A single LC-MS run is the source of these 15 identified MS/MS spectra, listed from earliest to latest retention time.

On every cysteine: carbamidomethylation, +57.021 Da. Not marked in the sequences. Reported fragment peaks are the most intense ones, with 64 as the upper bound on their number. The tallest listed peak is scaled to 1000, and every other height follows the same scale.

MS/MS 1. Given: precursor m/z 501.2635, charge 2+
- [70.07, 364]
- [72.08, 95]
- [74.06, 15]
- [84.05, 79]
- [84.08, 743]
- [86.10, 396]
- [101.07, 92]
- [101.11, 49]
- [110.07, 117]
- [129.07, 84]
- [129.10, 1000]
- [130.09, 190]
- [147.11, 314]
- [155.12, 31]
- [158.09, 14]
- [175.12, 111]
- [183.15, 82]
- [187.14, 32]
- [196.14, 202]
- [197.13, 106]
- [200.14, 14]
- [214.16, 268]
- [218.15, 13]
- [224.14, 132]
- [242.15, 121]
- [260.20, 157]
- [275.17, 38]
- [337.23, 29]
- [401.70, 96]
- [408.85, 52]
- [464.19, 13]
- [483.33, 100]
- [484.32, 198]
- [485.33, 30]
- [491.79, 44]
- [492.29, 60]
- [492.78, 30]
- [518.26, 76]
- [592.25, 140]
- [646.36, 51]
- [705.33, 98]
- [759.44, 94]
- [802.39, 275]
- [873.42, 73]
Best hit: KAPLQCER
Match probability: 99%
Mods: only the fixed ones; Theoretical neutral mass: 1000.5124 Da; Precursor error: +0.0 ppm; Measured neutral mass: 1000.512 Da
Assigned peaks:
175.12 y1
464.19 y3
592.25 y4
705.33 y5
802.39 y6
401.70 y6²⁺
873.42 y7
200.14 b2
158.09 y1-NH3
197.13 b4-NH3²⁺
101.11 a1
70.07 imm P
84.05 imm E-H2O
84.08 imm K-NH3
86.10 imm L/I
101.07 imm Q

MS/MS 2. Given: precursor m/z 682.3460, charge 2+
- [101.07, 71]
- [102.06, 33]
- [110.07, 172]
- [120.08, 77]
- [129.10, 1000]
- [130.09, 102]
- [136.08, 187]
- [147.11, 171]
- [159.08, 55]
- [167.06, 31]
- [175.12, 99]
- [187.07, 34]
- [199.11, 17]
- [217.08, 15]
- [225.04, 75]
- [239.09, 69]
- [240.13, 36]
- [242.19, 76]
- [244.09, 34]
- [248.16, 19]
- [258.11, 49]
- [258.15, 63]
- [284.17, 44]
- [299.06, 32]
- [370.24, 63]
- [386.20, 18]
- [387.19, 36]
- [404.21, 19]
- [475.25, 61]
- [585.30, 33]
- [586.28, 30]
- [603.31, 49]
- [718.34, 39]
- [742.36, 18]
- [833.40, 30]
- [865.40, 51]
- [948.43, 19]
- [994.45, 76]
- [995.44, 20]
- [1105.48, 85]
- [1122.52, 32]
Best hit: LKQEFDQAQEK
Match probability: 99%
Mods: none; Theoretical neutral mass: 1362.6779 Da; Precursor error: -0.4 ppm; Measured neutral mass: 1362.677 Da
Assigned peaks:
147.11 y1
404.21 y3
475.25 y4
603.31 y5
718.34 y6
865.40 y7
994.45 y8
1122.52 y9
242.19 b2
370.24 b3
129.10 y1-H2O
130.09 y1-NH3
258.15 y2-H2O
386.20 y3-H2O
387.19 y3-NH3
585.30 y5-H2O
586.28 y5-NH3
1105.48 y9-NH3
101.07 imm Q
102.06 imm E
120.08 imm F

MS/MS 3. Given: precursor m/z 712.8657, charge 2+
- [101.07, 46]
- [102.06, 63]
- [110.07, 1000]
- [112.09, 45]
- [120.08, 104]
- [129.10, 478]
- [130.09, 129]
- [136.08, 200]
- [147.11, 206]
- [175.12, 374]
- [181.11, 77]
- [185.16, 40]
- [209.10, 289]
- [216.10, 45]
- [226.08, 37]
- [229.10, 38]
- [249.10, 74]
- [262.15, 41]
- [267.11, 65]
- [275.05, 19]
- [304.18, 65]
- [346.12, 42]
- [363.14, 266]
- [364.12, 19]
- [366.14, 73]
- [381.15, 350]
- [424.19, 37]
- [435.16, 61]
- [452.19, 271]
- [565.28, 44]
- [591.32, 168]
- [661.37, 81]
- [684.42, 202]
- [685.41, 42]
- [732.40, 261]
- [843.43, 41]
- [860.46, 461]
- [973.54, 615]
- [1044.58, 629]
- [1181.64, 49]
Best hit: NEHALQASQALSR
Match probability: 99%
Mods: none; Theoretical neutral mass: 1423.7168 Da; Precursor error: +0.0 ppm; Measured neutral mass: 1423.717 Da
Assigned peaks:
175.12 y1
262.15 y2
661.37 y6
732.40 y7
860.46 y8
973.54 y9
1044.58 y10
1181.64 y11
591.32 y11²⁺
381.15 b3
452.19 b4
565.28 b5
843.43 y8-NH3
226.08 b2-H2O
363.14 b3-H2O
364.12 b3-NH3
435.16 b4-NH3
216.10 a2
424.19 a4
181.11 int. HA-CO
209.10 int. HA
249.10 int. EH-H2O
267.11 int. EH
101.07 imm Q
102.06 imm E
110.07 imm H
112.09 imm R-NH3

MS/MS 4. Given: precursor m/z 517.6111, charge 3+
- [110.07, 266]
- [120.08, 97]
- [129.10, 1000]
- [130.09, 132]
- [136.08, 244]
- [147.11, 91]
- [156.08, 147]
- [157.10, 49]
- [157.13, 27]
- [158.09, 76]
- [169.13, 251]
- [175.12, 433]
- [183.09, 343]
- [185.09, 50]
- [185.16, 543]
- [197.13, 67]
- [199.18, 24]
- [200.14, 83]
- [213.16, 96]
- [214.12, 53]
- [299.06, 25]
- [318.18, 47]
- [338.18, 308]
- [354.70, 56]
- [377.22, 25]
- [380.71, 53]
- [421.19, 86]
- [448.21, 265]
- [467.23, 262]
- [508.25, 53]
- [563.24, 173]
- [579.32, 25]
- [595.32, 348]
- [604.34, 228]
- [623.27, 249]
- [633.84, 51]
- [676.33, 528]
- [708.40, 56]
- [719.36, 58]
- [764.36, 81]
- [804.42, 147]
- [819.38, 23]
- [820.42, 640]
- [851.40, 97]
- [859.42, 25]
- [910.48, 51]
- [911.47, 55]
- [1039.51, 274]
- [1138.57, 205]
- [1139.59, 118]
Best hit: VNAKVESDIKEYR
Match probability: 99%
Mods: none; Theoretical neutral mass: 1549.8100 Da; Precursor error: +0.9 ppm; Organism: Arabidopsis thaliana; Measured neutral mass: 1549.811 Da
Assigned peaks:
175.12 y1
338.18 y2
467.23 y3
595.32 y4
708.40 y5
354.70 y5²⁺
1039.51 y8
1138.57 y9
633.84 y10²⁺
214.12 b2
158.09 y1-NH3
136.08 imm Y

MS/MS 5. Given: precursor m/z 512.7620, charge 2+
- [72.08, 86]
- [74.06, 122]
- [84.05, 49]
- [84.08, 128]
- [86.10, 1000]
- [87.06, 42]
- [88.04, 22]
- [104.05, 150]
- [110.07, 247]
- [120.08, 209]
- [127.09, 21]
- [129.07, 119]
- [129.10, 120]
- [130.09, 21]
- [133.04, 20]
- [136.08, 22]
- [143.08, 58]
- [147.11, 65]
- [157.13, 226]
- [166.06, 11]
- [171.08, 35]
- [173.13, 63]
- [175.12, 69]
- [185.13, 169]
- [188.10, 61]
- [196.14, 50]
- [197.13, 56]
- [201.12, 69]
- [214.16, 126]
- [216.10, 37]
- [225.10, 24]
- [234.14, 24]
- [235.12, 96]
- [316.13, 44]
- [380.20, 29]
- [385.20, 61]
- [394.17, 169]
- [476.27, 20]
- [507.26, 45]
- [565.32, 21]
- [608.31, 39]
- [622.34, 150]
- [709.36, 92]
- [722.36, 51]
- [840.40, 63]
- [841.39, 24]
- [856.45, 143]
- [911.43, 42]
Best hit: IAMTTLCSK
Match probability: 99%
Mods: only the fixed ones; Theoretical neutral mass: 1023.5093 Da; Precursor error: +0.2 ppm; Organism: Arabidopsis thaliana; Measured neutral mass: 1023.509 Da
Assigned peaks:
147.11 y1
234.14 y2
394.17 y3
507.26 y4
608.31 y5
709.36 y6
840.40 y7
911.43 y8
185.13 b2
129.10 y1-H2O
130.09 y1-NH3
157.13 a2
74.06 imm T
84.08 imm K-NH3
86.10 imm L/I
104.05 imm M
133.04 imm C(cam)

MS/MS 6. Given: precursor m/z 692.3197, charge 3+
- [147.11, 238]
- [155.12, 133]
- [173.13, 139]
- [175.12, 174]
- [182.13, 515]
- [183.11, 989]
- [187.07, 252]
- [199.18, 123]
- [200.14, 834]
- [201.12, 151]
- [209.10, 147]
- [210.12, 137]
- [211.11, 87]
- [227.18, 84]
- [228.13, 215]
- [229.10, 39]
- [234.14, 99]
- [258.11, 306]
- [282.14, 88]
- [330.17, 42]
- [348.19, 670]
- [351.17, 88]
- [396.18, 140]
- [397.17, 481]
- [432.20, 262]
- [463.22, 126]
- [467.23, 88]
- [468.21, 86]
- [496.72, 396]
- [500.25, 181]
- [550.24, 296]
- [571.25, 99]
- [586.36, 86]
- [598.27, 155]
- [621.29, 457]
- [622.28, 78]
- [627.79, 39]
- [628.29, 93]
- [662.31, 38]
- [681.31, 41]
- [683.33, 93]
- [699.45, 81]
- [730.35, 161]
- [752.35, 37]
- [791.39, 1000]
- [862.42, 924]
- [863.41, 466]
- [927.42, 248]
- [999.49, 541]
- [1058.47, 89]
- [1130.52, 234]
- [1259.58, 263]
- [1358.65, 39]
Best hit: QVADAMTVEMHAGLASDGGSK
Match probability: 99%
Mods: none; Theoretical neutral mass: 2073.9459 Da; Precursor error: -4.2 ppm; Organism: Arabidopsis thaliana; Measured neutral mass: 2073.937 Da
Assigned peaks:
147.11 y1
234.14 y2
348.19 y4
463.22 y5
550.24 y6
621.29 y7
791.39 y9
862.42 y10
999.49 y11
500.25 y11²⁺
1130.52 y12
1259.58 y13
1358.65 y14
730.35 y15²⁺
228.13 b2
210.12 b2-H2O
211.11 b2-NH3
282.14 b3-NH3
396.18 b4-H2O
397.17 b4-NH3
467.23 b5-H2O
468.21 b5-NH3
598.27 b6-H2O
927.42 b9-H2O
1058.47 b10-H2O
200.14 a2
173.13 int. TV-CO
183.11 int. TV-H2O
187.07 int. AD
201.12 int. TV
209.10 int. HA
258.11 int. ADA
330.17 int. TVE

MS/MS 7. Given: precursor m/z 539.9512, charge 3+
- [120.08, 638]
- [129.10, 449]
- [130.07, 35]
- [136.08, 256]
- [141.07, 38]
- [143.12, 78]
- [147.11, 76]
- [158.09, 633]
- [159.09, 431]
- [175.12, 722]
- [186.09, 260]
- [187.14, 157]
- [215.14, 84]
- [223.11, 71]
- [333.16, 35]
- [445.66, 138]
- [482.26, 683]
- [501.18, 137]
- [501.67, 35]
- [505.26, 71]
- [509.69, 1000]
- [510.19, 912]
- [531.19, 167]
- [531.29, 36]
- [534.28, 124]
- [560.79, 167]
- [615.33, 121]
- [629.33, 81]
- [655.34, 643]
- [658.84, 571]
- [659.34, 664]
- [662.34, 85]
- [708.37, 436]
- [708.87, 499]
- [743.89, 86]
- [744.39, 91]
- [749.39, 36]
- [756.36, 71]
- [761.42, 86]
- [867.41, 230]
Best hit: NAVGRPRPDFFWR
Match probability: 99%
Mods: none; Theoretical neutral mass: 1616.8324 Da; Precursor error: -0.4 ppm; Measured neutral mass: 1616.832 Da
Assigned peaks:
175.12 y1
655.34 y4
867.41 y6
560.79 y8²⁺
186.09 b2
482.26 b9²⁺
629.33 b11²⁺
658.84 y10-NH3²⁺
708.37 y11-NH3²⁺
743.89 y12-NH3²⁺
158.09 a2
534.28 precursor-NH3³⁺
120.08 imm F
159.09 imm W
659.34 y10-NH3²⁺+i
708.87 y11-NH3²⁺+i
744.39 y12-NH3²⁺+i

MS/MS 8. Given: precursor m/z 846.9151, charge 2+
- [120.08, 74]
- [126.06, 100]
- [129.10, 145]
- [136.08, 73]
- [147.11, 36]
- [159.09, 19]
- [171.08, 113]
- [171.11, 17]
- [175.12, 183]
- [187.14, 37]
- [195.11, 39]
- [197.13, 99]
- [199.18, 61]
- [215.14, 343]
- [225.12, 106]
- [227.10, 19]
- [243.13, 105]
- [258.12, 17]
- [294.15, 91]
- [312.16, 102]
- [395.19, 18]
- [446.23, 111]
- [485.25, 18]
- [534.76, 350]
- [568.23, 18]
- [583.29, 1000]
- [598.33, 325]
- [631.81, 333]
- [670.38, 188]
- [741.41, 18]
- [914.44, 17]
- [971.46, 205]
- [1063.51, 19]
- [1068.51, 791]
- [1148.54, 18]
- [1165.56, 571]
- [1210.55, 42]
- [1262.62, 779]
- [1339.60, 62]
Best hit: ELSTPPPGSNDLYFR
Match probability: 99%
Mods: none; Theoretical neutral mass: 1691.8155 Da; Precursor error: +0.1 ppm; Organism: Arabidopsis thaliana; Measured neutral mass: 1691.816 Da
Assigned peaks:
175.12 y1
485.25 y3
598.33 y4
914.44 y7
971.46 y8
1068.51 y9
534.76 y9²⁺
1165.56 y10
583.29 y10²⁺
1262.62 y11
631.81 y11²⁺
243.13 b2
1148.54 y10-NH3
225.12 b2-H2O
312.16 b3-H2O
215.14 a2
195.11 int. PP
568.23 int. PPGSND
120.08 imm F
136.08 imm Y

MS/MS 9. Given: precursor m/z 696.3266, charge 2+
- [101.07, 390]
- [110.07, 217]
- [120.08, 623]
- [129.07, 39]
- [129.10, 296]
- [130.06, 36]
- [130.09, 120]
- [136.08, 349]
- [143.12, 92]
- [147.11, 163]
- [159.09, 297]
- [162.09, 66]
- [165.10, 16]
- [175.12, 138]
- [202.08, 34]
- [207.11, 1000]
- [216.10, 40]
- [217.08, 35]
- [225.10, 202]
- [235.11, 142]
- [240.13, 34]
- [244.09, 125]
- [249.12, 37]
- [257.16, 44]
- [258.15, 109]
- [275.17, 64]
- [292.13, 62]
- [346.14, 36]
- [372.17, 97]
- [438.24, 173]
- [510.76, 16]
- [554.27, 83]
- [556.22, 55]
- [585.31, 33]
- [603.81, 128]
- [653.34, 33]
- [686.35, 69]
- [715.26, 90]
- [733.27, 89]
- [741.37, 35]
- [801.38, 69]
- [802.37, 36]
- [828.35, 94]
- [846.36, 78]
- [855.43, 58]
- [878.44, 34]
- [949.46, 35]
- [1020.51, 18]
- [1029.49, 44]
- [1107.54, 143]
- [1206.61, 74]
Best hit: SFQDLDTFYQK
Match probability: 99%
Mods: none; Theoretical neutral mass: 1390.6405 Da; Precursor error: -1.3 ppm; Measured neutral mass: 1390.639 Da
Assigned peaks:
147.11 y1
275.17 y2
438.24 y3
585.31 y4
686.35 y5
801.38 y6
1029.49 y8
235.11 b2
129.10 y1-H2O
130.09 y1-NH3
257.16 y2-H2O
258.15 y2-NH3
346.14 b3-NH3
207.11 a2
216.10 int. QD-CO
217.08 int. DT
244.09 int. QD
249.12 int. TF
292.13 int. YQ
101.07 imm Q
120.08 imm F
136.08 imm Y

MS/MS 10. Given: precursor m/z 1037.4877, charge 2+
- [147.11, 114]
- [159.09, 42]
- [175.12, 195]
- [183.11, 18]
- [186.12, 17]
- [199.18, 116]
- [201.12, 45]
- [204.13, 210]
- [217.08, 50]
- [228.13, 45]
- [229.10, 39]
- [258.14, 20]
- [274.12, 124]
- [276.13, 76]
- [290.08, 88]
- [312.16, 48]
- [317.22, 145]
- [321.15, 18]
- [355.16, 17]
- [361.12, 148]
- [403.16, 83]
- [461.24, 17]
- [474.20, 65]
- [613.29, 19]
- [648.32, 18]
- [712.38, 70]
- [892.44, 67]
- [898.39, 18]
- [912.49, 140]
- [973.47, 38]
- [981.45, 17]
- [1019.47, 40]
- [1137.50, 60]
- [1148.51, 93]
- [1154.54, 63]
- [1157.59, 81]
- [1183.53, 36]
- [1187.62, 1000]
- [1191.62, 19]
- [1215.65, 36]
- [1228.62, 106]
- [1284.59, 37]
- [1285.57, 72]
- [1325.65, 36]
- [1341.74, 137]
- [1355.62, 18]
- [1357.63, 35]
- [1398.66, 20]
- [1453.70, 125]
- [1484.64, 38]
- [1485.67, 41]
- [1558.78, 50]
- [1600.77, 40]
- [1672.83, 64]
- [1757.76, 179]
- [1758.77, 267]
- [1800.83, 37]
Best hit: ICEAFGANRYPFSEDLGK
Match probability: 99%
Mods: only the fixed ones; Theoretical neutral mass: 2072.9626 Da; Precursor error: -0.8 ppm; Measured neutral mass: 2072.961 Da
Assigned peaks:
147.11 y1
204.13 y2
317.22 y3
648.32 y6
892.44 y8
1325.65 y11
1453.70 y13
1600.77 y14
1800.83 y16
274.12 b2
403.16 b3
474.20 b4
1019.47 b9
1757.76 b15
186.12 y2-H2O
276.13 int. AFG
361.12 int. CEA
1758.77 b15+i

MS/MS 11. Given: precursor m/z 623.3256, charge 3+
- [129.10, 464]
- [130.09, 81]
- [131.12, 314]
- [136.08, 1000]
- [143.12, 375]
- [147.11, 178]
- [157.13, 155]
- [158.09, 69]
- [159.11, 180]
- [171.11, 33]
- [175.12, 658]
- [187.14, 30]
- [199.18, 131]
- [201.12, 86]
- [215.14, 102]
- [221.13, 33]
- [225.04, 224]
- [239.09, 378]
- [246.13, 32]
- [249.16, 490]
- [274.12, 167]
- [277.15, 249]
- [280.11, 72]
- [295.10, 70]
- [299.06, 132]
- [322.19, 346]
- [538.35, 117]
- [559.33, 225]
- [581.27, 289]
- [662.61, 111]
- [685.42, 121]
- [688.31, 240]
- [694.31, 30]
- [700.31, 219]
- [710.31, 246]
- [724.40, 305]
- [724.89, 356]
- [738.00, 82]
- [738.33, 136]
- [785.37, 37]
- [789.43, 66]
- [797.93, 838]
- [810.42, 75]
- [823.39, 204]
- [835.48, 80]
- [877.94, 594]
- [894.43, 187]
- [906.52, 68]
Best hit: LCFSQDRYIFHILR
Match probability: 99%
Mods: only the fixed ones; Theoretical neutral mass: 1866.9563 Da; Precursor error: -0.7 ppm; Measured neutral mass: 1866.955 Da
Assigned peaks:
175.12 y1
538.35 y4
685.42 y5
559.33 y8²⁺
724.40 y11²⁺
797.93 y12²⁺
877.94 y13²⁺
274.12 b2
158.09 y1-NH3
789.43 y12-NH3²⁺
246.13 a2
136.08 imm Y
724.89 y11²⁺+i

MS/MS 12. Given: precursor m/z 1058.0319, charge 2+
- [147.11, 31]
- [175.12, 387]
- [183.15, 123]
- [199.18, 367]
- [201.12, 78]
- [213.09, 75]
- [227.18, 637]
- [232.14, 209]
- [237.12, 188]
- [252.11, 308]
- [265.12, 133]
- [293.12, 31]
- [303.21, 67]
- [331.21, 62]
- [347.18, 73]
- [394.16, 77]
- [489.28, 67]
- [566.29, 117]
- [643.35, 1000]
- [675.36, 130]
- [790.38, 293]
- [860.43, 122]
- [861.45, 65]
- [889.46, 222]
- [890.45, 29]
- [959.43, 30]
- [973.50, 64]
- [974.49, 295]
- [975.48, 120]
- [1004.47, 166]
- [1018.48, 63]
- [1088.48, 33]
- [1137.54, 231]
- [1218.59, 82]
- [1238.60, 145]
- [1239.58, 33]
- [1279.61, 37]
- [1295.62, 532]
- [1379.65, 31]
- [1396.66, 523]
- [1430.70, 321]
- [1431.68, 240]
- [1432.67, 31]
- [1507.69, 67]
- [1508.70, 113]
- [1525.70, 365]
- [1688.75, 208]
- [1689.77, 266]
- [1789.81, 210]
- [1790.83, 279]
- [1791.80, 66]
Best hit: ILVTYETGTYNGQWSAVGR
Match probability: 99%
Mods: none; Theoretical neutral mass: 2114.0433 Da; Precursor error: +2.8 ppm; Organism: Arabidopsis thaliana; Measured neutral mass: 2114.049 Da
Assigned peaks:
175.12 y1
232.14 y2
331.21 y3
489.28 y5
675.36 y6
860.43 y8
974.49 y9
1137.54 y10
1238.60 y11
1295.62 y12
1396.66 y13
1525.70 y14
1789.81 y16
227.18 b2
1507.69 y14-H2O
199.18 a2
201.12 int. VT
237.12 int. TY-CO
265.12 int. TY
293.12 int. YE
394.16 int. TYE
1508.70 y14-H2O+i

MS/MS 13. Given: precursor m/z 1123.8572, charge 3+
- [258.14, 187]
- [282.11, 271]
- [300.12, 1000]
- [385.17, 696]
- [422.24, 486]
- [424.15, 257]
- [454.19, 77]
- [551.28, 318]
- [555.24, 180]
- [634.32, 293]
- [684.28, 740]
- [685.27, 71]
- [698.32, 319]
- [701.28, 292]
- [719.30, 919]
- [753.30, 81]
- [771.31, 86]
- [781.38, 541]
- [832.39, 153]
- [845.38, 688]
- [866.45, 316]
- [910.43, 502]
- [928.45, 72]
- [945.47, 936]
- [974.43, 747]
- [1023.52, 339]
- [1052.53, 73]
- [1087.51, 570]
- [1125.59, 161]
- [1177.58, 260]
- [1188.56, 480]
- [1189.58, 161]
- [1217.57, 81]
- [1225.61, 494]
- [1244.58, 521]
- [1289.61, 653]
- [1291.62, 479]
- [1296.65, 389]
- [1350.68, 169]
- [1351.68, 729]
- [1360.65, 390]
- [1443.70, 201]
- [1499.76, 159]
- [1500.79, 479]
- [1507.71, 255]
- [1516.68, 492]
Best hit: LIKNEESMPSDPSAESFFATTLEFM(+15.99)EFQK
Match probability: 90%
Mods: oxidation on M25; Theoretical neutral mass: 3368.5469 Da; Precursor error: +0.9 ppm; Measured neutral mass: 3368.550 Da
Assigned peaks:
422.24 y3
551.28 y4
698.32 y5
845.38 y6
974.43 y7
1087.51 y8
1188.56 y9
1289.61 y10
1360.65 y11
1507.71 y12
945.47 b8
1244.58 b11
258.14 y2-NH3
634.32 y5-CH4SO
910.43 y7-CH4SO
1023.52 y8-CH4SO
1225.61 y10-CH4SO
1296.65 y11-CH4SO
928.45 b8-NH3
282.11 int. PSD-H2O
300.12 int. PSD
385.17 int. PSAE
424.15 int. EFM(+15.99)
555.24 int. PSDPSA

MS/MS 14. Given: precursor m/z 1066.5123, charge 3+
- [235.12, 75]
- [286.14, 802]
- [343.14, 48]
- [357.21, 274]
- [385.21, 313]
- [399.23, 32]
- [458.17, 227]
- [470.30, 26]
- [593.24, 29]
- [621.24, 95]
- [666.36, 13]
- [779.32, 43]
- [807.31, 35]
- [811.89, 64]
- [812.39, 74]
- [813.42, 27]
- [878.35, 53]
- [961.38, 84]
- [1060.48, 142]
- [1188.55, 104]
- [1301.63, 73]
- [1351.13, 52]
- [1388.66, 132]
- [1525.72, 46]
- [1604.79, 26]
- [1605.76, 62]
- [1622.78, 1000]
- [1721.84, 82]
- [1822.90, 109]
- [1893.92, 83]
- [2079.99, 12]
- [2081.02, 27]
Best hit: GIDVIPNMDYWATVPHSIQSCFGSLFSR
Match probability: 99%
Mods: only the fixed ones; Theoretical neutral mass: 3196.5110 Da; Precursor error: +1.3 ppm; Measured neutral mass: 3196.515 Da
Assigned peaks:
666.36 y6
813.42 y7
1060.48 y9
1188.55 y10
1301.63 y11
1388.66 y12
1525.72 y13
1622.78 y14
811.89 y14²⁺
1721.84 y15
1822.90 y16
1893.92 y17
2079.99 y18
286.14 b3
385.21 b4
1605.76 y14-NH3
357.21 a4
235.12 int. PH
343.14 int. PNM
458.17 int. PNMD
621.24 int. PNMDY
807.31 int. PNMDYW
812.39 y14²⁺+i

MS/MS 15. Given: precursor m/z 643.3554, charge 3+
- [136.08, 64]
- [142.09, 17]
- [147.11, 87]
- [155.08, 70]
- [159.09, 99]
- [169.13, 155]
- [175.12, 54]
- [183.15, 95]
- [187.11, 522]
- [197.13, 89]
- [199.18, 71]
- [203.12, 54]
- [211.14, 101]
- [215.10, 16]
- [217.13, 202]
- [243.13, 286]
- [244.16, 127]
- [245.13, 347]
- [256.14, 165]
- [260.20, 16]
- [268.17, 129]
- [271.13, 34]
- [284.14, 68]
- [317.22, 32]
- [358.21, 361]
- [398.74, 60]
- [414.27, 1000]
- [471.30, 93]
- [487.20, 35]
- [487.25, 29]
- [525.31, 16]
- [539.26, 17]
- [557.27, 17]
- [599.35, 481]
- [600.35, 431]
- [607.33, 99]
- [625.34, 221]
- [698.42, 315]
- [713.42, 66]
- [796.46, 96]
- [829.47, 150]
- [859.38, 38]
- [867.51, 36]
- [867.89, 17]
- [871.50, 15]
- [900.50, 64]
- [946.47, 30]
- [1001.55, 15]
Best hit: DVPFLIELTAMVGQPGLK
Match probability: 99%
Mods: none; Theoretical neutral mass: 1927.0489 Da; Precursor error: -2.3 ppm; Measured neutral mass: 1927.044 Da
Assigned peaks:
147.11 y1
260.20 y2
317.22 y3
414.27 y4
599.35 y6
698.42 y7
829.47 y8
900.50 y9
1001.55 y10
215.10 b2
525.31 y5-NH3
187.11 a2
155.08 int. PG
169.13 int. VP-CO
197.13 int. VP
217.13 int. PF-CO
243.13 int. IE
245.13 int. PF
268.17 int. PGL
358.21 int. PFL
471.30 int. PFLI
713.42 int. PFLIEL

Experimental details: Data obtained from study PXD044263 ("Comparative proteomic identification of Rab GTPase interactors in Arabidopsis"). Species of origin: Arabidopsis thaliana. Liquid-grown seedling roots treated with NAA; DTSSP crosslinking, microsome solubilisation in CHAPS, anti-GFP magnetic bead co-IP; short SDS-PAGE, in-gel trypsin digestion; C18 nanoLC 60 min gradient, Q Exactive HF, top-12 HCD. Conditions of this sample: strain: Col-0; material: roots; treatment: naphthyl acetic acid; dose: 5 µM; time: 3 days after treatment (17 days growth); medium: 0.3x Murashige and Skoog, 1% sucrose, liquid; extract: anti-GFP co-immunoprecipitation of crosslinked microsomes. Digestion protease: trypsin.